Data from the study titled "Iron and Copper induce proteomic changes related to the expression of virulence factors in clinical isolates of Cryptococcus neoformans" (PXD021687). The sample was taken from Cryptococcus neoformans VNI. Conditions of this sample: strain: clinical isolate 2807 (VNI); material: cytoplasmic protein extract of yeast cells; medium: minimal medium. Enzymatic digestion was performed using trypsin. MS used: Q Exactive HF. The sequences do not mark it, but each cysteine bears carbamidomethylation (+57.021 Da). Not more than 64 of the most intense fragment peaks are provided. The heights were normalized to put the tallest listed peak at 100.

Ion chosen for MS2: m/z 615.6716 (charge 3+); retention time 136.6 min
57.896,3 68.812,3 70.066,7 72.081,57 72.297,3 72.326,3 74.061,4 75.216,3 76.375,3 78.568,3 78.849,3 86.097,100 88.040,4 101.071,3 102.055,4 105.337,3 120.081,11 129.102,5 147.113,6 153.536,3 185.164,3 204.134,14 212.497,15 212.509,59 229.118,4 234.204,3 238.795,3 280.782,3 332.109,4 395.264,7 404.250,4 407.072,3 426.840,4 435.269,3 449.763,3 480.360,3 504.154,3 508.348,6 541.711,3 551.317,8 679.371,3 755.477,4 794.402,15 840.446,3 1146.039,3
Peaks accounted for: y1 +K 147.113 | y1(2+) 74.061 | y2 +G 204.134 | y4 +SL 404.250 | y5 +F 551.317 | y6 +Q 679.371 | y7 +D 794.402 | b4 395.264 | b5 +L 508.348 | y1-H2O 129.102 | int. LD 229.118 | int. SED 332.109 | Imm-P 70.066 | Imm-V 72.081 | Imm-L/I 86.097 | Imm-D 88.040 | Imm-Q 101.071 | Imm-E 102.055 | Imm-F 120.081
Candidate: APILLSEDVLDQFSLGK
Confidence in the match: very high
Modified residues: none; Chemical formula: C84H137N19O27; Precursor mass error: -0.1 ppm; Share of listed intensity explained: 64%; Cleavages seen: 8 of 16; Source protein: Prephenate dehydrogenase [NADP(+)] (CNAG_01997, J9VXP6); Location: 295-311; Order not shown by the fragments: A1-L4, S6-L10, S14-L15